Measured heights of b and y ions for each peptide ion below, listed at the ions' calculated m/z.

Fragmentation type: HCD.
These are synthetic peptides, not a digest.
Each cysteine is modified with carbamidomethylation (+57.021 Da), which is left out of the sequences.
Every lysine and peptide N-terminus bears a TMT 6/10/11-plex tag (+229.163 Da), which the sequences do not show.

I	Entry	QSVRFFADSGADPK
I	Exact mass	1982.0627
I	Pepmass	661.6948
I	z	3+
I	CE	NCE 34
m/z	Rel. Int.	annotation
473.328	100.0	y2
755.878	75.0	b12^2
590.819	58.0	b8^2
803.446	10.0	y6
120.081	8.0	imm(F)
376.276	7.0	y1
237.168	5.0	y2^2
662.846	5.0	b10^2
350.719	4.0	b4^2
634.335	4.0	b9^2
698.365	4.0	b11^2
358.229	3.0	b1
533.306	3.0	b7^2
588.355	3.0	y3
813.428	3.0	y13^2
445.261	2.0	b2
497.787	2.0	b6^2
544.329	2.0	b3
659.393	2.0	y4
716.414	2.0	y5
1510.749	2.0	b12
424.253	1.0	b5^2
918.473	1.0	y7
1180.631	1.0	b8
END

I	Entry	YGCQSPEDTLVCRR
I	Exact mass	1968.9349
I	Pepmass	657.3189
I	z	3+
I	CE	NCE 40
m/z	Rel. Int.	annotation
402.729	100.0	y6^2
175.119	80.0	y1
610.286	73.0	b3
573.290	62.0	y9^2
738.344	59.0	b4
825.376	52.0	b5
450.255	48.0	b2
393.234	30.0	b1
1166.499	19.0	b8
460.243	18.0	y7^2
804.451	13.0	y6
789.362	11.0	y13^2
352.205	10.0	y5^2
898.419	10.0	b13^2
491.251	8.0	y3
590.319	8.0	y4
295.663	7.0	y4^2
1051.472	7.0	b7
331.220	6.0	y2
616.806	6.0	y10^2
246.129	4.0	y3^2
1145.573	4.0	y9
1267.546	4.0	b9
166.114	3.0	y2^2
703.403	3.0	y5
760.851	3.0	y12^2
919.478	3.0	y7
680.836	2.0	y11^2
922.429	2.0	b6
1048.520	2.0	y8
524.764	1.0	y8^2
1232.605	1.0	y10
END

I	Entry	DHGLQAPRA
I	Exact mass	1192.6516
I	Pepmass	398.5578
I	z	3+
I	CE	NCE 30
m/z	Rel. Int.	annotation
542.305	100.0	y5
270.142	96.0	b3^2
241.632	86.0	b2^2
414.246	68.0	y4
539.278	67.0	b3
343.209	43.0	y3
345.197	32.0	b1
390.714	31.0	b5^2
482.256	27.0	b2
326.684	25.0	b4^2
652.362	21.0	b4
712.410	15.0	y7
655.389	11.0	y6
426.232	10.0	b6^2
172.108	5.0	y3^2
271.656	4.0	y5^2
END

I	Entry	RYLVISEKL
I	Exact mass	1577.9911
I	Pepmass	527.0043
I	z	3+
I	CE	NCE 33
m/z	Rel. Int.	annotation
705.434	100.0	y4
381.247	52.0	b4^2
437.789	50.0	b5^2
545.827	38.0	b7^2
618.402	28.0	y3
489.360	26.0	y2
818.518	25.0	y5
481.305	22.0	b6^2
761.487	20.0	b4
331.713	18.0	b3^2
193.639	8.0	b1^2
275.171	7.0	b2^2
724.456	7.0	b8^2
874.571	7.0	b5
662.419	6.0	b3
917.587	6.0	y6
132.102	5.0	y1
353.221	3.0	y4^2
386.271	3.0	b1
409.763	3.0	y5^2
961.603	3.0	b6
309.705	2.0	y3^2
END

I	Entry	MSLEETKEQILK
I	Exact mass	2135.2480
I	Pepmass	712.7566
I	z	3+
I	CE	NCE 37
m/z	Rel. Int.	annotation
376.276	100.0	y1
767.913	98.0	b9^2
888.530	85.0	y11^2
489.360	73.0	y2
824.455	70.0	b10^2
703.884	66.0	b8^2
659.429	57.0	y7^2
880.997	56.0	b11^2
690.369	55.0	b4
361.211	54.0	b1
730.502	43.0	y4
448.243	42.0	b2
819.412	39.0	b5
602.444	38.0	y3
723.950	38.0	y8^2
788.472	38.0	y9^2
859.545	37.0	y5
639.362	35.0	b7^2
561.327	24.0	b3
845.014	22.0	y10^2
608.905	21.0	y6^2
920.460	17.0	b6
1534.819	5.0	b9
END

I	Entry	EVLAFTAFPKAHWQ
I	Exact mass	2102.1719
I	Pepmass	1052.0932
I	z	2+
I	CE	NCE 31
m/z	Rel. Int.	annotation
886.019	100.0	b12^2
995.562	73.0	y6
642.402	62.0	b4
571.365	53.0	b3
458.281	50.0	b2
979.059	41.0	b13^2
789.471	39.0	b5
359.213	38.0	b1
1108.624	35.0	b8
961.556	28.0	b7
890.518	25.0	b6
1314.716	25.0	y9
1142.631	23.0	y7
1532.821	20.0	y11
470.215	19.0	y3
1461.784	19.0	y10
817.490	18.0	b11^2
1213.668	17.0	y8
781.971	15.0	b10^2
541.252	7.0	y4
1645.905	7.0	y12
333.156	5.0	y2
872.990	5.0	y13^2
898.510	4.0	y5
1633.972	4.0	b11
1744.974	4.0	y13
1562.935	3.0	b10
823.456	2.0	y12^2
END